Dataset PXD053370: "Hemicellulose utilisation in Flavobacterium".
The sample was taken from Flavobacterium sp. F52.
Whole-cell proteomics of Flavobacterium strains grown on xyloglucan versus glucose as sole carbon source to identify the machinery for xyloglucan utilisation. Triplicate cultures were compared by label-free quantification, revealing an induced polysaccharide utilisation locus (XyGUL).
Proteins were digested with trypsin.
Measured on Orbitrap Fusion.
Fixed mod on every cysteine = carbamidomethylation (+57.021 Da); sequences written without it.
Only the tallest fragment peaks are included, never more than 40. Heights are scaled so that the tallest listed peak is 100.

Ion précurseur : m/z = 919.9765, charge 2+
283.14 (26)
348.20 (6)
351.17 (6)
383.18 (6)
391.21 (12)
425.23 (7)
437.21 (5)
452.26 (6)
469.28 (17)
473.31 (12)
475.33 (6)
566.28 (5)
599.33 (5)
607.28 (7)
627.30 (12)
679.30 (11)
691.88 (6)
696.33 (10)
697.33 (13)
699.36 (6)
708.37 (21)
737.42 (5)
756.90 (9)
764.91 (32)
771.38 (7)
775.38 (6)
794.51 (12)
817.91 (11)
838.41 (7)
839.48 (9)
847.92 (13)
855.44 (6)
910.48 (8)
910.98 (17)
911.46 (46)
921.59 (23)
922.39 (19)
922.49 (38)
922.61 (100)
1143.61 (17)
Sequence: FYLNSAPAHTTYPTKK, 0.90
Molecular formula: C86H127N21O24; Theoretical neutral mass: 1837.9363 Da; Mass error: +1.2 ppm; Share of listed intensity explained: 38%; Cleavages seen: 5 of 15; Protein match: 4-deoxy-L-threo-5-hexosulose-uronate ketol-isomerase (kduI, A0A444VSE4); Precursor neutral mass: 1837.938 Da; Order taken from the database: F1-Y2, N4-A6, P7-T10, T11-Y12, P13-K16
Matched peaks: 473.31 [y4], 737.42 [y6], 1143.61 [y10], 708.37 [y13 2+], 764.91 [y14 2+], 696.33 [b6], 699.36 [y13-H2O 2+], 607.28 [b5-H2O], 679.30 [b6-NH3], 775.38 [b7-H2O], 838.41 [b15-NH3 2+], 283.14 [a2], 910.98 [p-H2O 2+], 911.46 [p-NH3 2+]